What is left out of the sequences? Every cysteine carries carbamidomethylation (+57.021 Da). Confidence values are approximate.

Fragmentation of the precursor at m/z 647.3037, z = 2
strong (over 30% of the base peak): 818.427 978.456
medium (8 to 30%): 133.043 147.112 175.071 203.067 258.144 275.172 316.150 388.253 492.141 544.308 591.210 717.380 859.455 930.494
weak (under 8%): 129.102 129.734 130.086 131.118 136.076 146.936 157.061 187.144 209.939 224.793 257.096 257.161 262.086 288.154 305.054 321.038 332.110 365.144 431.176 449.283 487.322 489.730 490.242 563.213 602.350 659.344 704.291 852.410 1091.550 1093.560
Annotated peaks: 129.102: y(1)-18 | 130.086: y(1)-17 | 133.043: immonium C(cam) | 147.112: y(1) | 175.071: a(2) | 203.067: b(2) | 257.161: y(2)-18 | 258.144: y(2)-17 | 262.086: internal CT | 275.172: y(2) | 288.154: a(3) | 316.150: b(3) | 332.110: internal TDD | 388.253: y(3) | 431.176: internal TDDV | 487.322: y(4) | 489.730: y(8)^2 | 492.141: internal CTDD | 602.350: y(5) | 717.380: y(6) | 818.427: y(7) | 978.456: y(8) | 1091.550: y(9)
Proposed sequence: SDICTDDVIQK
How sure: high, 99%
Next best: none
Modified residues: only the fixed ones | Elemental formula: C52H88N14O22S | Monoisotopic mass: 1292.5918 Da | Precursor mass error: +0.8 ppm | Share of listed intensity explained: 75% | Bonds covered: 9 of 10 | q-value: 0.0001 | Protein: tRNA-dihydrouridine(20) synthase [NAD(P)+]-like (LOC113501091, A0A7E5WCL7) | Measured neutral mass: 1292.593 Da | Order taken from the database: S1-D2

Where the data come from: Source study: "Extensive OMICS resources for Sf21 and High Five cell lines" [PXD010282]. Species in the dataset: Spodoptera frugiperda and Trichoplusia ni. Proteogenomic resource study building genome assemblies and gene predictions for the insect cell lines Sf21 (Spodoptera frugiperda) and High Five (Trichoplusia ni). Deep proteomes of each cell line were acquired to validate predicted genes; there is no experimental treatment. Digested with trypsin. Fragment peaks have been charge-reduced to 1+ wherever their charge could be determined.